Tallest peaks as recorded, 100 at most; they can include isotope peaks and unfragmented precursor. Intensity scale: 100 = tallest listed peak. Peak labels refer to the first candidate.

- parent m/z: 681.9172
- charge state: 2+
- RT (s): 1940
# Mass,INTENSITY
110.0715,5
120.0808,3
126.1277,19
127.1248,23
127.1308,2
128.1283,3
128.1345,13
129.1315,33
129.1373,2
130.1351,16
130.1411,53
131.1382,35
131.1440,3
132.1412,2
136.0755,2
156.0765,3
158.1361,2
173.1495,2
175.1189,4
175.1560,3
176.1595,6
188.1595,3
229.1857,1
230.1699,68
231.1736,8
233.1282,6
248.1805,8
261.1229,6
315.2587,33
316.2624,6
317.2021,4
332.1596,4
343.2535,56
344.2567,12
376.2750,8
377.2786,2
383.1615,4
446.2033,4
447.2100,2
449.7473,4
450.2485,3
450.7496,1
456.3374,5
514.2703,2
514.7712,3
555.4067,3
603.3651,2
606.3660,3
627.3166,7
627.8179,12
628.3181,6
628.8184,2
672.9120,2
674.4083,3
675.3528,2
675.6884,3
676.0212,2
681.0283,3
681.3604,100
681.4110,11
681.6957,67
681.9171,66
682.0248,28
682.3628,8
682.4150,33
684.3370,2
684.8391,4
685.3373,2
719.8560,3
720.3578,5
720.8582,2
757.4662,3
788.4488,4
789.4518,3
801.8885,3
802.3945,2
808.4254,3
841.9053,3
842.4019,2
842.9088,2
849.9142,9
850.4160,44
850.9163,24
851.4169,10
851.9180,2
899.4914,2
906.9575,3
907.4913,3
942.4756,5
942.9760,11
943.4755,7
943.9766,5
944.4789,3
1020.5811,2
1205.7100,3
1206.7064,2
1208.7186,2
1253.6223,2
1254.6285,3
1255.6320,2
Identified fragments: 376.2750 y(1)+ +K(+229.16), 606.3660 y(3)+ +TQ(+0.98), 808.4254 y(5)+ +SD, 907.4913 y(6)+ +V, 1020.5811 y(7)+ +I, 343.2535 b(1)+ +(+229.16)-L, 456.3374 b(2)+ +I, 555.4067 b(3)+ +V, 757.4662 b(5)+ +SD, 315.2587 a(1)+, 672.9120 precursor-H2O++, 681.9171 precursor++, 230.1699 cleaved tag, 126.1277 tag reporter, 127.1248 tag reporter, 127.1308 tag reporter, 128.1283 tag reporter, 128.1345 tag reporter, 129.1315 tag reporter, 129.1373 tag reporter, 130.1351 tag reporter, 130.1411 tag reporter, 131.1382 tag reporter, 131.1440 tag reporter, 132.1412 tag reporter isotope, 231.1736 cleaved tag isotope, 316.2624 a(1)+ isotope, 344.2567 b(1)+ isotope, 377.2786 y(1)+ isotope, 682.4150 precursor++ isotope
Peptide call: (+229.16)-LIVSDTQ(+0.98)K(+229.16)
Conf.: probable, 95%
Competing matches: n/a
Modifications: a TMT 6/10/11-plex tag on the N-terminus, deamidation on Q7 and a TMT 6/10/11-plex tag on K8
Cleavages seen: 5 of 7
Source protein: ACT domain-containing protein (DQK91_07130, A0A6P1ZK42)
Residues: 47-54
Measured neutral mass: 1361.820 Da

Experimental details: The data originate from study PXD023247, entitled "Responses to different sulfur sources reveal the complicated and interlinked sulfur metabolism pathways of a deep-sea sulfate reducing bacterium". In terms of species, the sample is from Oceanidesulfovibrio marinus. The sample: run type: fraction series; strain: CS1; material: cells. Proteolysis was carried out with trypsin. Instrument = Q Exactive Plus; fragmentation = HCD.